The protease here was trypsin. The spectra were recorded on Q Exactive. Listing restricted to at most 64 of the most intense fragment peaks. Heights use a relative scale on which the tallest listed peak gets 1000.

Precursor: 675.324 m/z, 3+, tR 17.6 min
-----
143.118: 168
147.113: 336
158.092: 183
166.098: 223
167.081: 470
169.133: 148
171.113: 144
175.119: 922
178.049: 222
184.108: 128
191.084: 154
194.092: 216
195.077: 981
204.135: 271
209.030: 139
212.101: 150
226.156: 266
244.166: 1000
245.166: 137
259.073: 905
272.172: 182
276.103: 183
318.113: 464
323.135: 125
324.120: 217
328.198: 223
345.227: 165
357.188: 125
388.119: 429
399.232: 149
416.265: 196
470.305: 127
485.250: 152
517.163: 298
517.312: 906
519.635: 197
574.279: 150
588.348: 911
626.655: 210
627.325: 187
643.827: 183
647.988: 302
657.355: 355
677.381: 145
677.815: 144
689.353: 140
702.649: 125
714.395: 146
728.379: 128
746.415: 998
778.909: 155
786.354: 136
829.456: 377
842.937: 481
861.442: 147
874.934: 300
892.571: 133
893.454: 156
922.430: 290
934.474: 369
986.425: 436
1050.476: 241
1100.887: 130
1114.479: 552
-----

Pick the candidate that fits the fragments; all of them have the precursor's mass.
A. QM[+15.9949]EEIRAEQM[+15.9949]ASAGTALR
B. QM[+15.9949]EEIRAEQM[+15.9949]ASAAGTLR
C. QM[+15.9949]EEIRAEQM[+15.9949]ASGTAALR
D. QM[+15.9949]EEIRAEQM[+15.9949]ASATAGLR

Option: D; peptide: QM[+15.9949]EEIRAEQM[+15.9949]ASATAGLR. Matched b and y ions by option: 8 for A, 8 for B, 7 for C and 10 for D.

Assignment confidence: 99%
Fragment assignments:
  746.415 y8
  175.119 y1
  588.348 y6
  517.312 y5
  259.073 b2-17
  1114.479 b9-17
  842.937 y16-64(2+)
  986.425 b8-17
  388.119 b3-17
  829.456 y9-64
  657.355 y13-64(2+)
  874.934 y16(2+)
  517.163 b4-17
  328.198 y3-17
  416.265 y4
  158.092 y1-17
  276.103 b2
  143.118 int. GL-28
  345.227 y3
  893.454 y9
  485.250 int. RAEQ
  399.232 y4-17
  171.113 int. GL
  689.353 y13(2+)
  786.354 b6-17
  357.188 int. RAE